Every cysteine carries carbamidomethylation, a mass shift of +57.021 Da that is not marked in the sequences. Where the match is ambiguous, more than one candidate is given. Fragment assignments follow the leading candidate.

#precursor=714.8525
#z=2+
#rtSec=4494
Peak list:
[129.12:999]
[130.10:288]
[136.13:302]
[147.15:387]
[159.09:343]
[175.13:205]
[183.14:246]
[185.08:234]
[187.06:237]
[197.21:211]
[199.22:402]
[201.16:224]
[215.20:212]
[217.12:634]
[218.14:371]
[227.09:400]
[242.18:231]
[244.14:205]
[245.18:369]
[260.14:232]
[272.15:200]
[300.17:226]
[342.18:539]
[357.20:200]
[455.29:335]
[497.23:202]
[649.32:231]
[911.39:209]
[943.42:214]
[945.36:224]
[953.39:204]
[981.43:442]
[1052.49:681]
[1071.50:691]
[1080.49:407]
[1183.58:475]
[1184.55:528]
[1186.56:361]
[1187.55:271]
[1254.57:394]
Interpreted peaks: y1 +K (147.15), y9 (911.39), y10 +C (1071.50), y11 +L (1184.55), y12^2 +L (649.32), b2 +ML (245.18), b9 (981.43), b10 +V (1080.49), y1-H2O (129.12), y2-NH3 (201.16), b2-H2O (227.09), a2 (217.12)
Top candidate: MLLCEAVAAVMAK with a sodium ion in place of a proton (+21.982 Da); the site is not settled (fairly confident, 90%)
From protein: Arginine--tRNA ligase, cytoplasmic (RARS1, P54136)

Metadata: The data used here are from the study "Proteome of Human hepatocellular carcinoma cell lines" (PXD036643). The sample analysed here came from Homo sapiens. The proteins underwent trypsin digestion. Peptides were fragmented with HCD and the spectra were recorded on Q Exactive HF. Fragment tolerance: 0.5 m/z.